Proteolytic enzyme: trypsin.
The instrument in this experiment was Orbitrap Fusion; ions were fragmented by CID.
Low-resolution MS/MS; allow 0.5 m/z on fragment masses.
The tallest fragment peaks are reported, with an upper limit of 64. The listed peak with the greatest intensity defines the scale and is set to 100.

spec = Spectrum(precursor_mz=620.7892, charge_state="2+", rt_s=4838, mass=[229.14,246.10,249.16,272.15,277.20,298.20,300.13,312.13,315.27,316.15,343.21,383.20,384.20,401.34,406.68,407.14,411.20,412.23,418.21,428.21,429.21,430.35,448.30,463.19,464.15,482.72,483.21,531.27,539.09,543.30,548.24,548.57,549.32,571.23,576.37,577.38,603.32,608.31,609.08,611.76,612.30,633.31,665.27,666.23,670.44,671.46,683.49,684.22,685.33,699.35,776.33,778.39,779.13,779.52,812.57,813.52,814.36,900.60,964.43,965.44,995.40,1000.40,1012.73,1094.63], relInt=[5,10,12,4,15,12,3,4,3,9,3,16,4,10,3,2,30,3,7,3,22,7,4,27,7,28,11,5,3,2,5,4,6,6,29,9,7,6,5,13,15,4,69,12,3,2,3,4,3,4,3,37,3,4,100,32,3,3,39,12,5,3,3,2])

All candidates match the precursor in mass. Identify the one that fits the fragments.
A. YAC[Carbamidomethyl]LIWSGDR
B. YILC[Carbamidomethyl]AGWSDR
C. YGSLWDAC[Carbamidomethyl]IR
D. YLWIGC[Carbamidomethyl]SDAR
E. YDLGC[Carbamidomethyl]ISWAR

Answer: D

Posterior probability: 99%
Peak annotations: y6 665.27, y8 964.43, y7 778.39, b4 576.37, y8^2+ 482.72, b3 463.19, b2 277.20, p-H2O^2+ 611.76, y8 iso1 965.44, y6 iso1 666.23, a2 249.16, y2 246.10, b4 iso1 577.38, b3 iso1 464.15, y5 608.31, a4 548.24, b8 995.40, y2-NH3 229.14, y4 448.30, b5 633.31, y3-H2O 343.21